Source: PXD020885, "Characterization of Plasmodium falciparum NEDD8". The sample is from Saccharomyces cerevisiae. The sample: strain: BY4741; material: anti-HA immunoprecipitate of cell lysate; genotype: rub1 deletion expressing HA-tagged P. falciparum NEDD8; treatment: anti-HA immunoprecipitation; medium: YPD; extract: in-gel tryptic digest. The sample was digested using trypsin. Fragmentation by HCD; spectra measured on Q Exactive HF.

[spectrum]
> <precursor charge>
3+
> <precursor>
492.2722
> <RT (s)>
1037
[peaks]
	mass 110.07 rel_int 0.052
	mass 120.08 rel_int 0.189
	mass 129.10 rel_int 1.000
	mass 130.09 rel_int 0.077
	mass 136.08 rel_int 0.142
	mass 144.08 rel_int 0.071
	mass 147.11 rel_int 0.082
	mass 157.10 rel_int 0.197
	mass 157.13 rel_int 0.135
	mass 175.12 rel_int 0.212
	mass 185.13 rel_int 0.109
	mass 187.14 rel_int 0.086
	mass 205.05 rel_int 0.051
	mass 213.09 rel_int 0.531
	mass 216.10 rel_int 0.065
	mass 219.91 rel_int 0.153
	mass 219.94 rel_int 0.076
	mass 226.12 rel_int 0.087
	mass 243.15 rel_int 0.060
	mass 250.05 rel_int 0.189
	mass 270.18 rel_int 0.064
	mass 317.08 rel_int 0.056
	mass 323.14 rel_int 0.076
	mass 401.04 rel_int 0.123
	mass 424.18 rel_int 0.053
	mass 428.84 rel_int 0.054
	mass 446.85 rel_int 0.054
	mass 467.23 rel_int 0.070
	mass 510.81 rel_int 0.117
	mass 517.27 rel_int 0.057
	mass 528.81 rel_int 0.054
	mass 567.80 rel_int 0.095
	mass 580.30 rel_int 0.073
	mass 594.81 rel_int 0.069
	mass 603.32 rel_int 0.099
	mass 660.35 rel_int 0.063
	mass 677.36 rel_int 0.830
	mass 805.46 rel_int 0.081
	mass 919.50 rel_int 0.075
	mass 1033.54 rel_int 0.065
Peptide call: GVLATNNKPLYER 0.99
Chemical formula: C65H107N19O20
Theoretical neutral mass: 1473.7940 Da
Precursor error: +0.5 ppm
Explained intensity: 59%
Backbone bonds with an ion: 10 of 12
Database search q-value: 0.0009
Source protein: Cystathionine gamma-lyase (CYS3, P31373)
Position in protein: 215-227
Taxon: Saccharomyces cerevisiae
Observed mass: 1473.795 Da
Termini: one end was not made by the enzyme
Ion assignments: a2 at 129.10, immonium Y at 136.08, b2 at 157.10, int(LA-CO) at 157.13, y1 at 175.12, int(LA) at 185.13, int(TN) at 216.10, int(NK) at 243.15, b3 at 270.18, y3 at 467.23, y8 2+ at 517.27, y9 2+ at 567.80, y4 at 580.30, y10 2+ at 603.32, y5 at 677.36, y6 at 805.46, y7 at 919.50, y8 at 1033.54